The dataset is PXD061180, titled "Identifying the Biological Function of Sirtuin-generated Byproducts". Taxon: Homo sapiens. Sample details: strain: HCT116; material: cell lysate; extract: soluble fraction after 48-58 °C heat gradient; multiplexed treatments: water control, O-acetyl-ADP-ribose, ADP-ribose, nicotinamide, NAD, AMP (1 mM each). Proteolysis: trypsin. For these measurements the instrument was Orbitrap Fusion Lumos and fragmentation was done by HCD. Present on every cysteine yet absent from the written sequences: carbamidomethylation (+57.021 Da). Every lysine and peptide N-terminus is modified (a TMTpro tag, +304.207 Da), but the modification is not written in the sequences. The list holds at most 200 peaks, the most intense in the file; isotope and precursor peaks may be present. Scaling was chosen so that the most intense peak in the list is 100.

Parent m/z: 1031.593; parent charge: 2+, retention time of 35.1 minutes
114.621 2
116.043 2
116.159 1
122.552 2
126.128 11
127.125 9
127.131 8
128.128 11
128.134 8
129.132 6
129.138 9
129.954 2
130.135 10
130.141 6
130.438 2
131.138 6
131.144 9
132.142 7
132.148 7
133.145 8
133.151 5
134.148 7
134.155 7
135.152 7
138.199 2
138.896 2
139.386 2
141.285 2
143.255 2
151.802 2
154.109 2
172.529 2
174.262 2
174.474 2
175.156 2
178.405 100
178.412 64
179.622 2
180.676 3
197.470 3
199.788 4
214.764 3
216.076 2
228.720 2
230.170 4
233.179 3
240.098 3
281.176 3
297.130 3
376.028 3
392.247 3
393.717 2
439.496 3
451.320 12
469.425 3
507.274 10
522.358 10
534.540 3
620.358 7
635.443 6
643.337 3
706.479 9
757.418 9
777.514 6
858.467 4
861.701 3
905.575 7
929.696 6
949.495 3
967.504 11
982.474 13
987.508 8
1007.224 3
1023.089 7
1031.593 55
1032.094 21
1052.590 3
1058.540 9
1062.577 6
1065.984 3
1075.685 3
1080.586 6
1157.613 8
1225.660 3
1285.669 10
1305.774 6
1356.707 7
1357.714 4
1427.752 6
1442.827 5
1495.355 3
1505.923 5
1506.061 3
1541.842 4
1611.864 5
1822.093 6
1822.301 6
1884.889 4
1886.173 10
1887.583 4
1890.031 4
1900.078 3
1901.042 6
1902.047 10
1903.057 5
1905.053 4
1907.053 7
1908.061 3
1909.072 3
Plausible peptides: {"SDIHTEAVQAALAK": 0.99}
Calculated mass: 2061.1715 Da; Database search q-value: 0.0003; Organism: Homo sapiens; Neutral mass: 2061.171 Da
Assignments: tag reporter (126.128); tag reporter (127.125); tag reporter (127.131); tag reporter (128.128); tag reporter (128.134); tag reporter (129.132); tag reporter (129.138); tag reporter (130.135); tag reporter (130.141); tag reporter (131.138); tag reporter (131.144); tag reporter (132.142); tag reporter (132.148); tag reporter (133.145); tag reporter (133.151); tag reporter (134.148); tag reporter (134.155); tag reporter (135.152); b1 (392.247); y1 (451.320); b2 (507.274); y2 (522.358); b3 (620.358); y3 (635.443); b9++ (643.337); y4 (706.479); b4 (757.418); y5 (777.514); b5 (858.467); y6 (905.575); b6 (987.508); parent-NH3++ (1023.089); parent++ (1031.593); parent++ 13C (1032.094); b7 (1058.540); y8 (1075.685); b8 (1157.613); b9 (1285.669); y10 (1305.774); b10 (1356.707); b10 13C (1357.714); b11 (1427.752); y11 (1442.827); b13 (1611.864)